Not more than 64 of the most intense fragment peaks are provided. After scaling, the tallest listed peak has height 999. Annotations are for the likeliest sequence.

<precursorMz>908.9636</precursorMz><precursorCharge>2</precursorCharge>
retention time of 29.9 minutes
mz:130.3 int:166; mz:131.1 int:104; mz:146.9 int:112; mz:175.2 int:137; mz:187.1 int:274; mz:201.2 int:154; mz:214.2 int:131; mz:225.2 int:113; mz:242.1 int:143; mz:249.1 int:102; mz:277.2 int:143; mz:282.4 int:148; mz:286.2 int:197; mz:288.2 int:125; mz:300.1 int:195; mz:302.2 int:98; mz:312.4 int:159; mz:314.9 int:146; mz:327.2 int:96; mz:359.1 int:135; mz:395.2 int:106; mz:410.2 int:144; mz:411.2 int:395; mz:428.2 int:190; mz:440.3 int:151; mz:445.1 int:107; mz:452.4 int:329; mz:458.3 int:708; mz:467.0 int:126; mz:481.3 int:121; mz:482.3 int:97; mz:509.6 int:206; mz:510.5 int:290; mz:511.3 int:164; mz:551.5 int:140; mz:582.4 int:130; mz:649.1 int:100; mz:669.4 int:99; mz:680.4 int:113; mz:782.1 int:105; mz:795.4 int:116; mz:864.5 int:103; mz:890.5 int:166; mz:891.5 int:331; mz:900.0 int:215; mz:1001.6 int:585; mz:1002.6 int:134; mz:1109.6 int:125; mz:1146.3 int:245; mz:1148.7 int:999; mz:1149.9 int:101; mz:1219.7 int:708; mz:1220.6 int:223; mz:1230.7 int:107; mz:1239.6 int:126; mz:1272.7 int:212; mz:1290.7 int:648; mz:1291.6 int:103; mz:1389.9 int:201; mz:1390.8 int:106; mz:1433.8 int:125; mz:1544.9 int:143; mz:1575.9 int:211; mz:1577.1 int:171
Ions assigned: 175.2 = y1 | 458.3 = y4 | 1001.6 = y10 | 1148.7 = y11 | 1219.7 = y12 | 1290.7 = y13 | 1389.9 = y14 | 1575.9 = y16 | 242.1 = b2 | 428.2 = b4 | 669.4 = b7 | 1230.7 = b13 | 440.3 = y4-18 | 1272.7 = y13-18 | 225.2 = b2-17 | 282.4 = b3-17 | 410.2 = b4-18 | 411.2 = b4-17 | 510.5 = b5-17 | 214.2 = a2 | 900.0 = p-18^2 | 1002.6 = y10 iso1 | 1220.6 = y12 iso1 | 1291.6 = y13 iso1 | 1390.8 = y14 iso1
Putative peptide: QLGEVAAFGGSNVEPSVR
Est. probability: 0.99
Chemical formula: C78H125N23O27; Calculated monoisotopic mass: 1815.9115 Da; Matched intensity: 55%; Backbone bonds with an ion: 9 of 17; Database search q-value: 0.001; Source protein: Dystrophin-related protein 2 (Drp2, Q05AA6); Taxon: Mus musculus; Observed mass: 1815.913 Da; Residues whose order the peaks leave open: Q1-L2, G3-E4, G9-V13, P15-V17

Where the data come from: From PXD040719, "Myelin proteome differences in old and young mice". Sample organism: Mus musculus. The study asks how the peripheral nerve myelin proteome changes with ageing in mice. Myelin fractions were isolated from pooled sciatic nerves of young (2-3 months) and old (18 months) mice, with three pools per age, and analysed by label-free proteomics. Cleavage enzyme: trypsin. The spectra come from Orbitrap Fusion Lumos, and fragmentation was by HCD. Low-resolution MS/MS; allow 0.5 m/z on fragment masses.